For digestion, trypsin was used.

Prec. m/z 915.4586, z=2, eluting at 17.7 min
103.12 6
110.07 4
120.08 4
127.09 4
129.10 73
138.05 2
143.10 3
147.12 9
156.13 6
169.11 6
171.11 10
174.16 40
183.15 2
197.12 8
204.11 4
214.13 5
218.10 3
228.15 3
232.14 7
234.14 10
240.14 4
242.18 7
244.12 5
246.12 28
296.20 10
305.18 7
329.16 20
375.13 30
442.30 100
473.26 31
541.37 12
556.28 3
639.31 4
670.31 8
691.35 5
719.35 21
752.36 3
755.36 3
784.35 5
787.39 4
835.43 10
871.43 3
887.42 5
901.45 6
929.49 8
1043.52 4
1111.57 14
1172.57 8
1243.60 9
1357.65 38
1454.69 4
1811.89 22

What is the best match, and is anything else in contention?
GRN(deam)GLGYPINEANPAASK, probability 98%

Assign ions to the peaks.
129.10 y1-18; 214.13 b2; 234.14 y2; 240.14 internal PAA; 305.18 y3; 329.16 b3; 556.28 b6; 639.31 internal PINEAN; 670.31 b13-18^2; 691.35 a7; 719.35 b7; 787.39 y8; 901.45 y9; 929.49 b9; 1043.52 b10; 1111.57 y11; 1172.57 b11; 1243.60 b12; 1357.65 b13; 1454.69 b14